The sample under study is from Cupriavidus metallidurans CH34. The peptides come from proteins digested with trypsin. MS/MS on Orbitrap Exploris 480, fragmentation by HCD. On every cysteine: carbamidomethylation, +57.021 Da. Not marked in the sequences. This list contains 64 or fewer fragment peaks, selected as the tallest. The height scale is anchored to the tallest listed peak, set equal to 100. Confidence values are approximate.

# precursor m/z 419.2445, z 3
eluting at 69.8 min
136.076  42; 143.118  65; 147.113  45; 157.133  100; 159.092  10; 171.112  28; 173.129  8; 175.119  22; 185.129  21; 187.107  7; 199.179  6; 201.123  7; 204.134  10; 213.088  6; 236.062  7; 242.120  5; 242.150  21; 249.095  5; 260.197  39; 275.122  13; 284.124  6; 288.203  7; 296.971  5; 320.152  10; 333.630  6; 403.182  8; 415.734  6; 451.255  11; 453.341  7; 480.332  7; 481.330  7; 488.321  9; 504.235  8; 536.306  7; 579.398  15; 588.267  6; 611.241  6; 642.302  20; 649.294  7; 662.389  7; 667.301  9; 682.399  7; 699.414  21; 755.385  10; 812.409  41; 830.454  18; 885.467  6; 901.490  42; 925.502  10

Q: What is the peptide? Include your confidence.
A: ALGLAMARPDLK 99%

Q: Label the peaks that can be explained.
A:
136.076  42 ?; 143.118  65 internal LG-CO; 147.113  45 y1; 157.133  100 a2; 159.092  10 ?; 171.112  28 internal LG; 173.129  8 ?; 175.119  22 ?; 185.129  21 b2; 187.107  7 ?; 199.179  6 ?; 201.123  7 ?; 204.134  10 ?; 213.088  6 internal PD; 236.062  7 ?; 242.120  5 ?; 242.150  21 b3; 249.095  5 ?; 260.197  39 y2; 275.122  13 ?; 284.124  6 ?; 288.203  7 ?; 296.971  5 ?; 320.152  10 ?; 333.630  6 ?; 403.182  8 ?; 415.734  6 y7 2+; 451.255  11 y8 2+; 453.341  7 ?; 480.332  7 ?; 481.330  7 ?; 488.321  9 ?; 504.235  8 ?; 536.306  7 y10 2+; 579.398  15 ?; 588.267  6 ?; 611.241  6 ?; 642.302  20 ?; 649.294  7 ?; 662.389  7 ?; 667.301  9 ?; 682.399  7 ?; 699.414  21 y6; 755.385  10 ?; 812.409  41 ?; 830.454  18 y7; 885.467  6 ?; 901.490  42 y8; 925.502  10 ?

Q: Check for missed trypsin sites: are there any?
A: The peptide contains none.

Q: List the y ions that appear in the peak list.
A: y1, y2, y6, y7, y8 and y10.